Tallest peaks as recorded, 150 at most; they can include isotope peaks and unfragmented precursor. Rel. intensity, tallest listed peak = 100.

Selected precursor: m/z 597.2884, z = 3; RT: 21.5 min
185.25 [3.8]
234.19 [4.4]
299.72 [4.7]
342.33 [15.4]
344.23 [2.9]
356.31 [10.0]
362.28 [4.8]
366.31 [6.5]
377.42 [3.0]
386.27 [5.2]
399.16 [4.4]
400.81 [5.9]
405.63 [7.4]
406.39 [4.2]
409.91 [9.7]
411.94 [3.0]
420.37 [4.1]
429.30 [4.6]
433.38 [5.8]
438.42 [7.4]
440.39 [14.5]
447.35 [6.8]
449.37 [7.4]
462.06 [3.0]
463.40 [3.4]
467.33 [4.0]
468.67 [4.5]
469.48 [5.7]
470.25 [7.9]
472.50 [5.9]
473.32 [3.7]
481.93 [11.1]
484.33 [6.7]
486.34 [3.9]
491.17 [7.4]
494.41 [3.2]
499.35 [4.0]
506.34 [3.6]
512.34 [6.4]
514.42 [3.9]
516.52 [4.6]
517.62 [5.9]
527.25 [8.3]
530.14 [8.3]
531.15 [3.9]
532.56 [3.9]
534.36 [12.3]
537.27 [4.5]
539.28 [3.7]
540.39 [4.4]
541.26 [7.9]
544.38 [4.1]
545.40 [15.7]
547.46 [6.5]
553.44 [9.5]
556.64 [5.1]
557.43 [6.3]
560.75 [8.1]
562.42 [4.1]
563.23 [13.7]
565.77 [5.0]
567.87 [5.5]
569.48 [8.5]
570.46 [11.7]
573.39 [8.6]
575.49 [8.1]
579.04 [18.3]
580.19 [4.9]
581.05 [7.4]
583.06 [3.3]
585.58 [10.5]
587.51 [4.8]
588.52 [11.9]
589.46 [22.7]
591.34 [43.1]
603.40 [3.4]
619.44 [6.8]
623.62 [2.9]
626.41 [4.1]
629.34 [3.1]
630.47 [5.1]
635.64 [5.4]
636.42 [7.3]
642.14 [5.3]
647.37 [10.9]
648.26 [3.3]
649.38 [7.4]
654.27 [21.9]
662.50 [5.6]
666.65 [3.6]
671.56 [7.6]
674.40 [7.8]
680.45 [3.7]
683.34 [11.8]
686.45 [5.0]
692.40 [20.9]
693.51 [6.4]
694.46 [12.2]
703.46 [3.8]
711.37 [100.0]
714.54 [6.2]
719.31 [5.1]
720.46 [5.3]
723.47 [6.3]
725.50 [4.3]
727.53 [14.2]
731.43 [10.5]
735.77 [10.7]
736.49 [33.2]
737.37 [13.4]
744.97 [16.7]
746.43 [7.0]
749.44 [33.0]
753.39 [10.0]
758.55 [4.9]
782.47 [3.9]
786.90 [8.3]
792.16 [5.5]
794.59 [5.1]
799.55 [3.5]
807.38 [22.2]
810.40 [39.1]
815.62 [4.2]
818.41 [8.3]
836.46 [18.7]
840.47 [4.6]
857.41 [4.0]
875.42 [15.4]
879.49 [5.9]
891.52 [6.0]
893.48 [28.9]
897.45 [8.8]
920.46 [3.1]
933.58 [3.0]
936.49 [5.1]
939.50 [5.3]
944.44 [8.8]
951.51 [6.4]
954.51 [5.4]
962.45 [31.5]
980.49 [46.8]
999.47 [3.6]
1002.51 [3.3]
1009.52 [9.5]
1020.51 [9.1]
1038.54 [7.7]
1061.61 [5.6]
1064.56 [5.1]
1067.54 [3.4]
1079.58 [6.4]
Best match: M[+15.9949]GH[+57.0215]AGAIVSGSGTGTAQSK [0.50]; else [+57.0215]-M[+15.9949]GHAGAIVSGSGTGTAQSK [0.15]; else something else [0.35]
The fragments leave the site open.
Observed mass: 1788.843 Da
Peaks accounted for (first sequence): 234.19 y2, 356.31 b7++, 362.28 y3, 399.16 b3, 409.91 y9-H2O++, 440.39 b9-H2O++, 470.25 b4, 481.93 y11-H2O++, 527.25 b5, 534.36 y5, 591.34 y6, 683.34 a7, 692.40 y7, 693.51 y7 13C, 711.37 b7, 731.43 y8-H2O, 749.44 y8, 810.40 b8, 818.41 y9-H2O, 836.46 y9, 875.42 y10-H2O, 893.48 y10, 897.45 b9, 954.51 b10, 980.49 y11, 1079.58 y12

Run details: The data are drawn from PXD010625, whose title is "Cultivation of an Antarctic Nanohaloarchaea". The study cultivates the Antarctic nanohaloarchaeon Candidatus Nanohaloarchaeum antarcticus and shows it depends on the haloarchaeal host Halorubrum lacusprofundi. Proteomics of an enrichment co-culture rich in the nanohaloarchaeon assessed its metabolic pathways and the very large SPEARE protein. Protein from one culture was separated by gel electrophoresis into molecular-weight slices, and each slice was analysed. Digestion protease: trypsin. The instrument was Orbitrap Fusion Lumos. Low-resolution MS/MS; allow 0.5 m/z on fragment masses.